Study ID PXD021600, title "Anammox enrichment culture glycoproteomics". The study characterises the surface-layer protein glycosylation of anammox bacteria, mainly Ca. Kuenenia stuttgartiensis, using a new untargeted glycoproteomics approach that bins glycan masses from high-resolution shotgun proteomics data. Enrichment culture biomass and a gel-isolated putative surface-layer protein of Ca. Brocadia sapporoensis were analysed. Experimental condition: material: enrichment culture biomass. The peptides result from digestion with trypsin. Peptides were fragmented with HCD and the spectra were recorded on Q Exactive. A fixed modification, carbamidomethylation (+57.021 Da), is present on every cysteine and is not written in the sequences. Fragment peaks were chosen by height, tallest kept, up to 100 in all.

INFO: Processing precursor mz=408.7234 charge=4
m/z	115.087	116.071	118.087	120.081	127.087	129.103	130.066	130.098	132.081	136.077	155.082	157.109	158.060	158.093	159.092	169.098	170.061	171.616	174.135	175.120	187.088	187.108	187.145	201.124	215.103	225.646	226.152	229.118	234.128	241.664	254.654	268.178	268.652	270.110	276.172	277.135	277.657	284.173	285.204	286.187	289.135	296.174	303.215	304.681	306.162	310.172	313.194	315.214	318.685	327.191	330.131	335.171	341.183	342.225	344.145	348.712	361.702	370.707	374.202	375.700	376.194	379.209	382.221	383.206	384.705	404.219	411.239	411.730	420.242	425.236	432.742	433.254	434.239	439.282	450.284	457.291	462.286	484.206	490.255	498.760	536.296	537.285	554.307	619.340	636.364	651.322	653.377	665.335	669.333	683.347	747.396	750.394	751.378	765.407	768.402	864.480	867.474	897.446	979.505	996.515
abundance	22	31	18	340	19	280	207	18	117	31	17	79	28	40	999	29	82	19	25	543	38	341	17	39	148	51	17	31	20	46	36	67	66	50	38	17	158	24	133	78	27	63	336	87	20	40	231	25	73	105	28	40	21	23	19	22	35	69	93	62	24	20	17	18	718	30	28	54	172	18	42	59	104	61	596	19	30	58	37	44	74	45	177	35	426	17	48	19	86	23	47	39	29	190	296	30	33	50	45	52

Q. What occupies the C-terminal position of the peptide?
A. That is arginine (R).

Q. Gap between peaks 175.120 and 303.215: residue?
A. The residue mass of lysine (K) is 128.095, which matches the gap of 128.095.

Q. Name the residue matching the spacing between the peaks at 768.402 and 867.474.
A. The residue matching the gap of 99.072 is valine (V), residue mass 99.068.

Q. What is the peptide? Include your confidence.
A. RKPGDVDVEWFKR
Reliability: secure

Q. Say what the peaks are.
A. 159.092 = immonium W, 384.705 = b7^2, 450.284 = y3, 175.120 = y1, 636.364 = y4, 187.108 = int(DV-CO), 120.081 = immonium F, 303.215 = y2, 768.402 = b7, 765.407 = y5, 554.307 = b5, 277.657 = b5^2, 215.103 = int(DV), 285.204 = b2, 327.191 = b6^2, 434.239 = b8^2, 374.202 = y5-H2O^2, 157.109 = y1-H2O, 286.187 = y2-NH3, 536.296 = b5-H2O, 318.685 = y4^2, 268.178 = b2-NH3, 268.652 = b5-H2O^2, 375.700 = b7-H2O^2, 439.282 = b4, 433.254 = y3-NH3, 484.206 = int(PGDVD), 996.515 = b9, 225.646 = y3^2, 270.110 = int(PGD), 653.377 = b6, 747.396 = y5-H2O, 537.285 = b5-NH3, 979.505 = y7, 498.760 = b9^2, 432.742 = y6^2, 158.093 = y1-NH3, 310.172 = y4-NH3^2, 750.394 = b7-H2O, 201.124 = int(VE-CO), 276.172 = int(FK), 490.255 = y7^2, 619.340 = y4-NH3, 867.474 = b8, 229.118 = int(VE), 404.219 = parent-H2O^4, 864.480 = y6, 751.378 = b7-NH3, 330.131 = int(DVD), 376.194 = b7-NH3^2, 127.087 = int(PG-CO), 344.145 = int(DVE), 665.335 = b11^2, 383.206 = y5^2, 425.236 = b8-H2O^2, 155.082 = int(PG)

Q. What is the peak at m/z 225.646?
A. m/z 225.646 = y3^2; the last 3 residues (FKR), charge 2+.

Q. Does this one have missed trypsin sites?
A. 2 left uncut: after R1 and K12.

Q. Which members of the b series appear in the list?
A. b2, b4, b5, b6, b7, b8, b9 and b11.